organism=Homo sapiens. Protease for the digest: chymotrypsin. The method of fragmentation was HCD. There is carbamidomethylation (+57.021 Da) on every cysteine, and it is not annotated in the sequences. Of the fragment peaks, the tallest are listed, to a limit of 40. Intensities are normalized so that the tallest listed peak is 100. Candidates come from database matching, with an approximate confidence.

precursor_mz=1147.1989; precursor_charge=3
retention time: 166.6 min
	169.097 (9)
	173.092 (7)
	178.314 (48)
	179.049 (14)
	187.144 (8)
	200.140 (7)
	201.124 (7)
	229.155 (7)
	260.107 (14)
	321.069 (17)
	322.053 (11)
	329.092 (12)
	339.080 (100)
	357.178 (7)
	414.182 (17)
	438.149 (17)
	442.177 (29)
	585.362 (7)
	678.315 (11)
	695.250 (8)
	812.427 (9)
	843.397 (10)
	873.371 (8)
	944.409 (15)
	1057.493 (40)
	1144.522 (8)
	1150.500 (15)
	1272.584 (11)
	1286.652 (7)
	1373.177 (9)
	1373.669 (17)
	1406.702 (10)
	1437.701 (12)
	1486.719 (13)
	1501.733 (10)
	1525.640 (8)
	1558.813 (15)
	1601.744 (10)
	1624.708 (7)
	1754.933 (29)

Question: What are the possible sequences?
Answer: GQSRDAEEAISQTIDTIVDM(+15.99)IKNNVEQVCC, 99%

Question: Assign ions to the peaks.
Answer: 179.049: y1 | 339.080: y2 | 438.149: y3 | 695.250: y5 | 1150.500: y9 | 1525.640: y12 | 1624.708: y13 | 873.371: b8 | 944.409: b9 | 1057.493: b10 | 1144.522: b11 | 1272.584: b12 | 1486.719: b14 | 1601.744: b15 | 1373.177: b25²⁺ | 1437.701: b26²⁺ | 1501.733: b27²⁺ | 321.069: y2-H2O | 678.315: b13-H2O²⁺ | 201.124: IS internal | 260.107: VC internal | 357.178: VEQ internal | 1373.669: b25²⁺ isotope

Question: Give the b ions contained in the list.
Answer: b8, b9, b10, b11, b12, b14, b15, b25, b26 and b27.

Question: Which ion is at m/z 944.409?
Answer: m/z 944.409 is b9: the first 9 residues (GQSRDAEEA), charge 1+.

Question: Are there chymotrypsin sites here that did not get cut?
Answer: None present.